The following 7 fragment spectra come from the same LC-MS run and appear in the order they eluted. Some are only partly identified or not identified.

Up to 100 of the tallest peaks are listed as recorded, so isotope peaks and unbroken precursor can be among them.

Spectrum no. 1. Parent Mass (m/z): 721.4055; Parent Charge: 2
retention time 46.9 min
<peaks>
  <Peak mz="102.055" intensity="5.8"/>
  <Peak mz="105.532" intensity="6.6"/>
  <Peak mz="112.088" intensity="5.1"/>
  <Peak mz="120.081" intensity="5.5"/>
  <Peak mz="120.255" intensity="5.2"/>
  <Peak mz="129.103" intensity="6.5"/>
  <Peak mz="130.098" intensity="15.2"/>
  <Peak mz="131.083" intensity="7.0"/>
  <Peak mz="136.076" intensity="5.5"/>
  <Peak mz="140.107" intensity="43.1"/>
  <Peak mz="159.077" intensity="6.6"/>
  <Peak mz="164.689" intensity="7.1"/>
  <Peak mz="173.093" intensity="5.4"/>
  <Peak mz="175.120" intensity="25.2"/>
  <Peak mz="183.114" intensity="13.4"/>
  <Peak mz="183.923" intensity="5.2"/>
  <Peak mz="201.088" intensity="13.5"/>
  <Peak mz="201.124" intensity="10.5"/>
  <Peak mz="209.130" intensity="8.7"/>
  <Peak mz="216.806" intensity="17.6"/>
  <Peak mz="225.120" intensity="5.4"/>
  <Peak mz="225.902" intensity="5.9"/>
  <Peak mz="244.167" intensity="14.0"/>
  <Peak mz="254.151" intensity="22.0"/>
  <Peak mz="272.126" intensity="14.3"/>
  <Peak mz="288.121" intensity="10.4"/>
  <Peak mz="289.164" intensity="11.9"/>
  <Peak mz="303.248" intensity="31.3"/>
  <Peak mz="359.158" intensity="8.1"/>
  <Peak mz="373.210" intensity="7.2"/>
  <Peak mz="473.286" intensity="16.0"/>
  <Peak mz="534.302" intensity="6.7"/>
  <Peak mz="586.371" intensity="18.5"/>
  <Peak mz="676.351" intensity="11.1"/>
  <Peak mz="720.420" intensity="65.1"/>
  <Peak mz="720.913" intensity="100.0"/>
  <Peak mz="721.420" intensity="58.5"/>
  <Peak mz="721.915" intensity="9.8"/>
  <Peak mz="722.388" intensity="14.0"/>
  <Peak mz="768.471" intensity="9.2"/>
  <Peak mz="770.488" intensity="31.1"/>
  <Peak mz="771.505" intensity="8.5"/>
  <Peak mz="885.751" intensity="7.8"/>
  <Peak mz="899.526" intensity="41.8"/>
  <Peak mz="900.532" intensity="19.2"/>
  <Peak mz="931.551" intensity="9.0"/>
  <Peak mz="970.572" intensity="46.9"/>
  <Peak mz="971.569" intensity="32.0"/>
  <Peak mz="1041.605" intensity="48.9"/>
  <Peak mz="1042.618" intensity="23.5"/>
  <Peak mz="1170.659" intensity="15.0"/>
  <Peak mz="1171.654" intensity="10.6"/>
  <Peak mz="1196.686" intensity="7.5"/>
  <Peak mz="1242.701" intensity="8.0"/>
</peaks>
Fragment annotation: 1041.605 = y(8), 970.572 = y(7), 899.526 = y(6), 971.569 = y(7) iso1, 770.488 = y(5), 175.120 = y(1), 254.151 = b(3)-18, 900.532 = y(6) iso1, 586.371 = y(4), 473.286 = y(3), 1170.659 = y(9), 272.126 = internal-AEA, 244.167 = a(3), 201.088 = internal-AE, 183.114 = b(2)-18, 289.164 = y(2), 1171.654 = y(9) iso1, 201.124 = b(2), 288.121 = internal-SAE, 359.158 = internal-SAEA, 131.083 = internal-SA-28, 159.077 = internal-SA, 102.055 = Imm-E, 173.093 = internal-AE-28, 112.088 = Imm-R-17
Candidates, best first:
  LSAEAAEK(prop)LK(prop)NR (confidence 0.90)
Share of listed intensity explained: 47%

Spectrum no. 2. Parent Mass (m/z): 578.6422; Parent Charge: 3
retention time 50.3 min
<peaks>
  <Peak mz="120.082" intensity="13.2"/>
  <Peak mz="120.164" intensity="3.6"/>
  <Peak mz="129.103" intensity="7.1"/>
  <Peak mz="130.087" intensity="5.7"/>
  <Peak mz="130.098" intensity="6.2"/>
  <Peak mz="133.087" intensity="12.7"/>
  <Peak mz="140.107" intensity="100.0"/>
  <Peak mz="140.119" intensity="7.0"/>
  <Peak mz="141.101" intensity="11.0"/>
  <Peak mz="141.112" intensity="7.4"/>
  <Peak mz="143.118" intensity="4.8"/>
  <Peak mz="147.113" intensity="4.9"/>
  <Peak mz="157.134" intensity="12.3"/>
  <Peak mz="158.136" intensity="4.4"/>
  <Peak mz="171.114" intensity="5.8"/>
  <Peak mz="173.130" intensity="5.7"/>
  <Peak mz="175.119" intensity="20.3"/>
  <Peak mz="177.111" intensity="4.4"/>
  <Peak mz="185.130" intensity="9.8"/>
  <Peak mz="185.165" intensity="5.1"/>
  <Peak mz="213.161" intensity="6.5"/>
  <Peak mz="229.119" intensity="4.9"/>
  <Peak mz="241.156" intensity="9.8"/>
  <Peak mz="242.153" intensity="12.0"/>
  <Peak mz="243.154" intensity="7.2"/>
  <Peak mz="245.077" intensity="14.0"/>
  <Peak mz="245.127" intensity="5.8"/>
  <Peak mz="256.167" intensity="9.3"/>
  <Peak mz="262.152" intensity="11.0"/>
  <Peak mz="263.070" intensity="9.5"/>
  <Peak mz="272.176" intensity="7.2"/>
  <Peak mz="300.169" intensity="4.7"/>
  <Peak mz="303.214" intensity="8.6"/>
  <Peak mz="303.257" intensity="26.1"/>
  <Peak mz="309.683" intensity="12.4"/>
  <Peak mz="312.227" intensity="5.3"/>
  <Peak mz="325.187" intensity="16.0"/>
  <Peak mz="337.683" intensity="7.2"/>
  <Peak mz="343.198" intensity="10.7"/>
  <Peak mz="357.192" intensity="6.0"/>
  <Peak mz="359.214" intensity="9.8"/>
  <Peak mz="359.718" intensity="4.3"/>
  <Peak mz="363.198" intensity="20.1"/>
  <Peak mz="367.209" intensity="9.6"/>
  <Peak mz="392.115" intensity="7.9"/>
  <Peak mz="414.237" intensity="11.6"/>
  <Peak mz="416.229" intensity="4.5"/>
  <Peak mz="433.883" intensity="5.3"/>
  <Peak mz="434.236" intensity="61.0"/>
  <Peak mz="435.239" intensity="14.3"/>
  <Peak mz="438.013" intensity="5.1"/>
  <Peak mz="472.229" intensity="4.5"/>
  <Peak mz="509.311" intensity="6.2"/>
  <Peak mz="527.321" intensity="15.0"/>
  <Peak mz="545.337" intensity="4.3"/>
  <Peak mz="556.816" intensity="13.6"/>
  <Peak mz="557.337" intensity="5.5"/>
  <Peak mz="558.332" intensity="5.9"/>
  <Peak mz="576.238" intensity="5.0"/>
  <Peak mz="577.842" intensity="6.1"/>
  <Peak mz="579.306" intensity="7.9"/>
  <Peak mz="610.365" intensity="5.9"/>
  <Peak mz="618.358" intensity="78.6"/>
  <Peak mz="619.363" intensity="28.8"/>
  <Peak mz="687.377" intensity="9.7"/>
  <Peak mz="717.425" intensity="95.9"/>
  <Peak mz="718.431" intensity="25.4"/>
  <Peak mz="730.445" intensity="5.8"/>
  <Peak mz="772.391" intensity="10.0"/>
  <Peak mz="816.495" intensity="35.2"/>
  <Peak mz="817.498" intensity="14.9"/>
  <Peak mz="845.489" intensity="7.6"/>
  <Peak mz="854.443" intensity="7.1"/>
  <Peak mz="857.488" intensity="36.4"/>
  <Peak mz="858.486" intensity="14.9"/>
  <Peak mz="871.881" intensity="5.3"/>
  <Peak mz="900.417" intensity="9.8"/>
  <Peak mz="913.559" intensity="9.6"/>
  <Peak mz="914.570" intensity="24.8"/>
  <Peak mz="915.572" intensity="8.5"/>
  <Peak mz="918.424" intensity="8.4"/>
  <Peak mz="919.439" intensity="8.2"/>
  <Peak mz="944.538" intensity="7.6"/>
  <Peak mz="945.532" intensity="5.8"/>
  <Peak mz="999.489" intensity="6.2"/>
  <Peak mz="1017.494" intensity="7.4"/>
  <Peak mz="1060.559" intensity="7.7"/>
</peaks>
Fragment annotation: 717.425 = y(6), 618.358 = y(5), 434.236 = y(4), 816.495 = y(7), 619.363 = y(5) iso1, 718.431 = y(6) iso1, 175.119 = y(1), 363.198 = y(3), 325.187 = b(3)-18, 527.321 = b(5), 817.498 = y(7) iso1, 435.239 = y(4) iso1, 245.077 = internal-DE, 309.683 = y(5)^2, 157.134 = internal-AL-28, 414.237 = b(4), 262.152 = y(2), 343.198 = b(3), 185.130 = internal-AL, 359.214 = y(6)^2, 900.417 = b(8)-18, 263.070 = internal-M(ox)D, 256.167 = internal-K(prop)A, 918.424 = b(8), 392.115 = internal-M(ox)DE, 1060.559 = y(9), 1017.494 = b(9), 337.683 = b(6)^2, 999.489 = b(9)-18, 509.311 = b(5)-18, 245.127 = y(2)-17, 229.119 = internal-EV, 416.229 = y(4)-18, 359.718 = y(6)^2 iso1
Candidates, best first:
  GTK(prop)ALM(ox)DEVVK(prop)ATSR (confidence 0.85)
  another sequence or form (confidence 0.15)
Share of listed intensity explained: 53%

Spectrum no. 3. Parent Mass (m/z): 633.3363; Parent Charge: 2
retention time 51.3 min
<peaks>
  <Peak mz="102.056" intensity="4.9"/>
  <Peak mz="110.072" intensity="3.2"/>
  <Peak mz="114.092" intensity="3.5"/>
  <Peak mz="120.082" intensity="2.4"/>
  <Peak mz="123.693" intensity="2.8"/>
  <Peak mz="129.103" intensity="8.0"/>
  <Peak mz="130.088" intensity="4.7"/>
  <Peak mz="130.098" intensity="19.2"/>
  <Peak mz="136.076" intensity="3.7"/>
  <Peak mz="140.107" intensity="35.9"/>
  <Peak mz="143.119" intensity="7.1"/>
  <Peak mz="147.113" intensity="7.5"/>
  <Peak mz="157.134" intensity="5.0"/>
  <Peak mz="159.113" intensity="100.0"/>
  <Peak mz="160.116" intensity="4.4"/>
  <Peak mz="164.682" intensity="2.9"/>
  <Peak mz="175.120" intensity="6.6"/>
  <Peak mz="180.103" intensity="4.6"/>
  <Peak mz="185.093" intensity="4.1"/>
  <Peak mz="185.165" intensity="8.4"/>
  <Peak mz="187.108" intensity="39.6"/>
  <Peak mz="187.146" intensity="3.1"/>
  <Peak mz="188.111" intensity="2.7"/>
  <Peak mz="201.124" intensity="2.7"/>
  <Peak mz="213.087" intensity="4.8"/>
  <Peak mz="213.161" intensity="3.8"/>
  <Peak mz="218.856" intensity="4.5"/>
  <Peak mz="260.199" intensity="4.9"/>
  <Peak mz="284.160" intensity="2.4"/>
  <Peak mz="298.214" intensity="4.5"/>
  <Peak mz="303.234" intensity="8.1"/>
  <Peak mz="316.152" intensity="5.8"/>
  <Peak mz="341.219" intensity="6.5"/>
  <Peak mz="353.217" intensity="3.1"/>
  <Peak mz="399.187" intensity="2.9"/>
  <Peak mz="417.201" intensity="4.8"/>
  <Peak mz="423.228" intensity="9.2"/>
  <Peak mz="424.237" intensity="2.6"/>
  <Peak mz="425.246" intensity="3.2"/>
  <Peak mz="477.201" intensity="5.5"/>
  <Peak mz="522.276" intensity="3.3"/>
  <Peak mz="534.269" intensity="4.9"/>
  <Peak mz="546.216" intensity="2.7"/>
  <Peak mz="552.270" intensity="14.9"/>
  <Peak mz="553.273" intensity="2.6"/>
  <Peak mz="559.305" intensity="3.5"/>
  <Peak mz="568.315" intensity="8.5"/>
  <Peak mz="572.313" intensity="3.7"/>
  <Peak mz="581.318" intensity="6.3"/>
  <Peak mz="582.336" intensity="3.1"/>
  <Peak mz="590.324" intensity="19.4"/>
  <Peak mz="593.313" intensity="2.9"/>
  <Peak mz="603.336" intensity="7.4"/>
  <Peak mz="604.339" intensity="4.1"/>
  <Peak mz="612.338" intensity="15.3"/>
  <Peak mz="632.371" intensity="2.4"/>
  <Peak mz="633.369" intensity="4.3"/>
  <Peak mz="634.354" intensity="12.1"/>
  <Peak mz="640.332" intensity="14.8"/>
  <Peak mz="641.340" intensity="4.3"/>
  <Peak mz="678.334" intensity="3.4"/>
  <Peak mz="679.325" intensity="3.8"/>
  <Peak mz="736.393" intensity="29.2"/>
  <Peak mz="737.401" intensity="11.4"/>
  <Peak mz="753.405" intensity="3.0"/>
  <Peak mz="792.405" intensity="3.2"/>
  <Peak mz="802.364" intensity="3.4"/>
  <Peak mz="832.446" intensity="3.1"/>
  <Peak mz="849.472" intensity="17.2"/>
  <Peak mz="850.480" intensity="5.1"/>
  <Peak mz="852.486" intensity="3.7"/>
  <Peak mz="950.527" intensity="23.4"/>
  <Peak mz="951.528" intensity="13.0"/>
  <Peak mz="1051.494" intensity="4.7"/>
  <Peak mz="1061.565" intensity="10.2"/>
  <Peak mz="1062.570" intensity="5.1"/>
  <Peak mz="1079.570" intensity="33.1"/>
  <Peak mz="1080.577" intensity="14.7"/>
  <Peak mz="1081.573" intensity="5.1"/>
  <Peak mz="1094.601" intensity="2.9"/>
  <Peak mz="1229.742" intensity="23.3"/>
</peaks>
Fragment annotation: 159.113 = a(2), 187.108 = b(2), 1079.570 = y(8), 736.393 = y(5), 950.527 = y(7), 849.472 = y(6), 1080.577 = y(8) iso1, 951.528 = y(7) iso1, 737.401 = y(5) iso1, 1061.565 = y(8)-18, 129.103 = y(1)-18, 147.113 = y(1), 316.152 = b(3), 477.201 = internal-K(lac)EM(ox), 1081.573 = y(8) iso2, 1062.570 = y(8)-18 iso1, 850.480 = y(6) iso1, 260.199 = y(2), 102.056 = Imm-E, 417.201 = b(4), 130.088 = y(1)-17, 160.116 = a(2) iso1, 425.246 = y(6)^2, 832.446 = y(6)-17, 399.187 = b(4)-18, 188.111 = b(2) iso1
Candidates, best first:
  SVETLK(lac)EM(ox)IK (confidence 0.75)
  another sequence or form (confidence 0.25)

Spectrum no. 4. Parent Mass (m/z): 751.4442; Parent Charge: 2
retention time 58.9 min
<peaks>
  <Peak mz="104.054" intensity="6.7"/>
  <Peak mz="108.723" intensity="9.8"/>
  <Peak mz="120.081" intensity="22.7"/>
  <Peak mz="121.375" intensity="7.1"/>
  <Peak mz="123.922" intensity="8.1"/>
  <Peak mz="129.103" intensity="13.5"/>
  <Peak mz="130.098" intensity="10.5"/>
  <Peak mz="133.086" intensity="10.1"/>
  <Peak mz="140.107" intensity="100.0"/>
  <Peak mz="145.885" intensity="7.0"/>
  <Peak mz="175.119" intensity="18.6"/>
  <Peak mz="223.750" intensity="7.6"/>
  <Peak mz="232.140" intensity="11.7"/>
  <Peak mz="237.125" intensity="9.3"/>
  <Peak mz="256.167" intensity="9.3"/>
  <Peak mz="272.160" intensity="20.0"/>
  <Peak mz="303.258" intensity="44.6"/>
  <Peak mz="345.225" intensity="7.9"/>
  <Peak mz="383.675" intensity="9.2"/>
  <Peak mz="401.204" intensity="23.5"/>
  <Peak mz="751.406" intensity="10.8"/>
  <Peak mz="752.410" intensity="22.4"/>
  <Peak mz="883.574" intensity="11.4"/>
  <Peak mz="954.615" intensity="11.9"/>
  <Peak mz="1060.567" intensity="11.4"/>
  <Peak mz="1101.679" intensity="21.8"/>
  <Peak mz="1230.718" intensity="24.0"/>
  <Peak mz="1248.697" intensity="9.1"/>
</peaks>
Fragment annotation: 1230.718 = y(10), 401.204 = b(3), 120.081 = Imm-F, 1101.679 = y(9), 272.160 = b(2), 175.119 = y(1), 954.615 = y(8), 232.140 = y(2), 883.574 = y(7), 345.225 = y(3)
Candidates, best first:
  SK(prop)EFAQIIK(prop)IGR (confidence 0.85)
  another sequence or form (confidence 0.15)
Share of listed intensity explained: 36%

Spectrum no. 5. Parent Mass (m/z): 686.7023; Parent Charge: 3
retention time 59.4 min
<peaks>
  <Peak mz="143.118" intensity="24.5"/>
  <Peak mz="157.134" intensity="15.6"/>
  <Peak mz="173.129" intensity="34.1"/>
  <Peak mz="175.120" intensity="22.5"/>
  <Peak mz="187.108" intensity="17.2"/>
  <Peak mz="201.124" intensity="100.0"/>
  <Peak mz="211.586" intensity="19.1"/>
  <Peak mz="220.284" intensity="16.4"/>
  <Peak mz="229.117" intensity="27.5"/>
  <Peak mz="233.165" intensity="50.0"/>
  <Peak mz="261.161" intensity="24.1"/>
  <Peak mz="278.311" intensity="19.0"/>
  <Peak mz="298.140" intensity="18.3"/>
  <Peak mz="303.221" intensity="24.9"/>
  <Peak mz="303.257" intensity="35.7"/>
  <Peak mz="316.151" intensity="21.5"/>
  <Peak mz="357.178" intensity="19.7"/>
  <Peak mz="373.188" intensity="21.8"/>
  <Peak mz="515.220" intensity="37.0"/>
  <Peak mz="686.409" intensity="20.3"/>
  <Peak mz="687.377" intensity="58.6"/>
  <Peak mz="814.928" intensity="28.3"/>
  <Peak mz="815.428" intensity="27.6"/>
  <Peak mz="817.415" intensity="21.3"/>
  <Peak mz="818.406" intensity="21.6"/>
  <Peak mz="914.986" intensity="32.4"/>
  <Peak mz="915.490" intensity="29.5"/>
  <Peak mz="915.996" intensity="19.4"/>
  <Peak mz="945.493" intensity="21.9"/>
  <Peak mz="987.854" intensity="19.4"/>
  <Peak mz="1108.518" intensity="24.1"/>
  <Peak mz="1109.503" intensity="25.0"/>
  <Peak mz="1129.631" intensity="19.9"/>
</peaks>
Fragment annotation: 201.124 = a(2), 914.986 = y(15)^2, 915.490 = y(15)^2 iso1, 814.928 = y(13)^2, 815.428 = y(13)^2 iso1, 229.117 = b(2), 175.120 = y(1), 945.493 = y(8), 316.151 = b(3), 817.415 = y(7), 1129.631 = y(9), 915.996 = y(15)^2 iso2, 298.140 = b(3)-18
Candidates, best first:
  DLSLEEIQK(prop)KLEAAEER picked at isotope +1 (confidence 0.35)
  another sequence or form (confidence 0.65)

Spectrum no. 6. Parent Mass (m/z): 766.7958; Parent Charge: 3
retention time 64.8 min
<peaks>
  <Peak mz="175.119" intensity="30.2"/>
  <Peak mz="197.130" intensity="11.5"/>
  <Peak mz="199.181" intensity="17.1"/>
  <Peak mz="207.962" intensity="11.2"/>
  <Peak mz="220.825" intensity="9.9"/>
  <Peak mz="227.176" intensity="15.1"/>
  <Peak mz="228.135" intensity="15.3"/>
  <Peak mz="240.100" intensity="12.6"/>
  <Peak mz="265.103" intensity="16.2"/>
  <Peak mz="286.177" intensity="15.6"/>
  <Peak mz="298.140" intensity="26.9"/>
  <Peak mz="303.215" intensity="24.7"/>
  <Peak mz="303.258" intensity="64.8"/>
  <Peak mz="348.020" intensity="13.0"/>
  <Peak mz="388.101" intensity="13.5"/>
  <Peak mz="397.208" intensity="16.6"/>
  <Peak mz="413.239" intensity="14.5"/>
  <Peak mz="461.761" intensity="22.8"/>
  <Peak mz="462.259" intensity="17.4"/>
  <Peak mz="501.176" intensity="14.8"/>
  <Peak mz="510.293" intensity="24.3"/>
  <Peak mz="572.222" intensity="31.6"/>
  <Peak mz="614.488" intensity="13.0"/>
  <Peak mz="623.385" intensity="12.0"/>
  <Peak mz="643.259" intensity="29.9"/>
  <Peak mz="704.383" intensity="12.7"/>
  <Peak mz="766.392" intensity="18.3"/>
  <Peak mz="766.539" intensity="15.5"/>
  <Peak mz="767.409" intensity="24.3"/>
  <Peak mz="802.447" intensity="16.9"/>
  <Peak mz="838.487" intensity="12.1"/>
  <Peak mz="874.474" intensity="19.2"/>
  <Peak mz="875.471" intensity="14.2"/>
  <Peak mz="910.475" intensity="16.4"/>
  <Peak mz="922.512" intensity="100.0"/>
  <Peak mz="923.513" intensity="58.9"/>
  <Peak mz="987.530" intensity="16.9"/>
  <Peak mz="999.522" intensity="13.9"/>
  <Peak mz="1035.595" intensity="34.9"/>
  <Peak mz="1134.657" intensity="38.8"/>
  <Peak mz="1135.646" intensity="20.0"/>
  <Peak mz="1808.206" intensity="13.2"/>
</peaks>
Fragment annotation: 922.512 = y(7), 923.513 = y(7) iso1, 1134.657 = y(9), 1035.595 = y(8), 175.119 = y(1), 298.140 = internal-PAE, 510.293 = b(5), 461.761 = y(7)^2, 462.259 = y(7)^2 iso1, 397.208 = internal-PAEV, 413.239 = y(6)^2, 623.385 = b(6)
Candidates, best first:
  IPAEVLILNSIVLPHK(prop)ELSR picked at isotope +1 (confidence 0.35)
  another sequence or form (confidence 0.65)

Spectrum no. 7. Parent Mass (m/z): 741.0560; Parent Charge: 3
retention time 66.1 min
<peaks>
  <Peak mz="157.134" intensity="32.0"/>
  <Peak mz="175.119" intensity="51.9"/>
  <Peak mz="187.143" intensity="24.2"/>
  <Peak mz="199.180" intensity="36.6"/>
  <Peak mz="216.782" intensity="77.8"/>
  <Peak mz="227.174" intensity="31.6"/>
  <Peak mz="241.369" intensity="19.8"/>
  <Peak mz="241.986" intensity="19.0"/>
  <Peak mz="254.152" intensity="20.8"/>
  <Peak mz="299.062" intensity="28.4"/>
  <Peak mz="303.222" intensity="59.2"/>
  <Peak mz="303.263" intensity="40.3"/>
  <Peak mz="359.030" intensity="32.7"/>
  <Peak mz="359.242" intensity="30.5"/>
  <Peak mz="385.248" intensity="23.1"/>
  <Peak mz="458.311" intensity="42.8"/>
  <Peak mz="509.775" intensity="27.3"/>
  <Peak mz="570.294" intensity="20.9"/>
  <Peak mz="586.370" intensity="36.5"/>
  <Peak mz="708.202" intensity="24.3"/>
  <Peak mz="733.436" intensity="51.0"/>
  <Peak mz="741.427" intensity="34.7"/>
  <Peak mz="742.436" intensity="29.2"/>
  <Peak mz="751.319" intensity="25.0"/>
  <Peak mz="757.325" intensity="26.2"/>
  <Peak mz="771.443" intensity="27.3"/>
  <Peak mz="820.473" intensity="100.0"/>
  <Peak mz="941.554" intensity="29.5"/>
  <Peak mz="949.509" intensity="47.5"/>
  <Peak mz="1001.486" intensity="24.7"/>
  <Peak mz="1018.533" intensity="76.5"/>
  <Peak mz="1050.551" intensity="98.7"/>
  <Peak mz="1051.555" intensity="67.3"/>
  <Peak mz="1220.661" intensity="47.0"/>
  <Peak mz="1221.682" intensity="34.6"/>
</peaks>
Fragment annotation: 820.473 = y(6), 1050.551 = y(8), 1051.555 = y(8) iso1, 175.119 = y(1), 733.436 = y(5), 949.509 = y(7), 1220.661 = y(10), 458.311 = y(3), 199.180 = internal-IL-28, 586.370 = y(4), 227.174 = internal-IL, 359.242 = y(2), 757.325 = b(8)-18, 1001.486 = b(10), 385.248 = internal-LGIT
Candidates, best first:
  EGTIGDMAILGITESFQVK(prop)R (confidence 0.40)
  another sequence or form (confidence 0.60)

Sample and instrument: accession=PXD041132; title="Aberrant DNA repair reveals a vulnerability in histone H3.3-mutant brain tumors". Species of origin: Homo sapiens. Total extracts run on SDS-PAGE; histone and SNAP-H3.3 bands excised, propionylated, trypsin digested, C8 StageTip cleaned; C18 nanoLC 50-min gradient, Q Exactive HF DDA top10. The proteins underwent trypsin digestion. Which instrument and fragmentation? Q Exactive HF and HCD.